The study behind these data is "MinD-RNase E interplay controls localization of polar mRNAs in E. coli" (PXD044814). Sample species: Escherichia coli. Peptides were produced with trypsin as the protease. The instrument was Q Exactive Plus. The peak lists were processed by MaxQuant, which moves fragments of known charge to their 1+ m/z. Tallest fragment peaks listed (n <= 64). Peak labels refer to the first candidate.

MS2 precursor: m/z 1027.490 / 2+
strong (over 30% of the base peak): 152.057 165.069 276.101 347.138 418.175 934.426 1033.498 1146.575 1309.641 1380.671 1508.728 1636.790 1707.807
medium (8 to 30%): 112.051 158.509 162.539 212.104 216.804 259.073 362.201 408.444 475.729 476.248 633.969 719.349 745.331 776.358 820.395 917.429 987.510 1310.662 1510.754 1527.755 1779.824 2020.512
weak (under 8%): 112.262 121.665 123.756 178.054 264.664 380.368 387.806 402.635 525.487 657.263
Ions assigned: 362.201 [y4], 476.248 [y5 +N], 719.349 [y7 +GW], 820.395 [y8 +T], 934.426 [y9 +N], 1033.498 [y10 +V], 1146.575 [y11 +L], 1309.641 [y12 +Y], 1380.671 [y13 +A], 1508.728 [y14 +Q], 1636.790 [y16 +GA], 1707.807 [y17 +A], 276.101 [b2 +M[Oxidation]Q], 347.138 [b3 +A], 418.175 [b4 +A], 745.331 [b8], 917.429 [y9-NH3], 212.104 [b2-CH4SO], 259.073 [b2-NH3], 657.263 [b7-NH3]
Suggested sequence: M[Oxidation]QAAGAQAYLVNTGWNGTGK
Match confidence: secure, 99%
Backbone bonds with an ion: 13 of 19
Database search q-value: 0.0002
From protein: Phosphoenolpyruvate carboxykinase (ATP) (pckA, Q8X733)
Position in protein: 429-448
Measured neutral mass: 2052.965 Da
Residues the ladder does not order: M1-Q2, G5-A6, G14-W15, G17-K20